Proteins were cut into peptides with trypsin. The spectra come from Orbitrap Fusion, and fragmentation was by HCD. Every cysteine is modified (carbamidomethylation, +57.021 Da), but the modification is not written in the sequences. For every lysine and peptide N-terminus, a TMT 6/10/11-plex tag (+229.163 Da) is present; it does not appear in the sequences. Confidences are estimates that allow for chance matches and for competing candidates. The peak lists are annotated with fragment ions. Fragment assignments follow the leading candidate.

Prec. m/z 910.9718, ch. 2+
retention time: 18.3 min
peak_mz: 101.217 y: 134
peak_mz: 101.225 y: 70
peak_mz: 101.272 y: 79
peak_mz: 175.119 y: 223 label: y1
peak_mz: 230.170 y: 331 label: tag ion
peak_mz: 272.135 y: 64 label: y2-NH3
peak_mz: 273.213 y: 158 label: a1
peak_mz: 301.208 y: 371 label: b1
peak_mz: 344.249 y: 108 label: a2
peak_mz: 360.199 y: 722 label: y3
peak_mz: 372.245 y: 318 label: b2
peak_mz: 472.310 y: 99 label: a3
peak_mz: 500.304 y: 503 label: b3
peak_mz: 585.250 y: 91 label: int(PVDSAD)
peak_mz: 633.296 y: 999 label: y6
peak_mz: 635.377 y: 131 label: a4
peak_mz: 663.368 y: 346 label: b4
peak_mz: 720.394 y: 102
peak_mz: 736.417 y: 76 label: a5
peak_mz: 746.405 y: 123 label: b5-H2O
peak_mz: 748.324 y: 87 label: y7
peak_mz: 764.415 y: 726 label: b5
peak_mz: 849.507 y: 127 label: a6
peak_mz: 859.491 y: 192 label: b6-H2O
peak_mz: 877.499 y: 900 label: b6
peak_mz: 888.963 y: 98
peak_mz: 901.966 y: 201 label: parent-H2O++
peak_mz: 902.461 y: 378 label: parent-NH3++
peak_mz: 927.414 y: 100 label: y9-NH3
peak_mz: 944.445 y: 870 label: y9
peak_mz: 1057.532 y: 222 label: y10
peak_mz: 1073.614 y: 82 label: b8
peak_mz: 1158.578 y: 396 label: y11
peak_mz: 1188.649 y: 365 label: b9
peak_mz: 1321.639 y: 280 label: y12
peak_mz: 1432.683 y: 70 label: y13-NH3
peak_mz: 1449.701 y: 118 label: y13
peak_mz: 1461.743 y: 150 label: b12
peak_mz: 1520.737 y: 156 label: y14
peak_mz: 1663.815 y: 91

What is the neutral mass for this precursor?
Evaluating 2 × (m/z − 1.00728) gives 1819.929 Da.

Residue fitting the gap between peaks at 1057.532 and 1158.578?
Spacing 101.046 -> threonine (T), residue mass 101.048.

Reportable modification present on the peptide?
No, none.

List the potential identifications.
#1 AAQYTLPVDSADANR, 99%

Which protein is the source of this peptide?
Transmembrane protein 115 (CHLRE_17g706850v5, A8IRB6), residues 251 to 265.

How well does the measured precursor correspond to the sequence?
That is an error of +1.3 ppm, since the calculated m/z is 910.9706.

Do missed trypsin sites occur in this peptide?
No site was missed.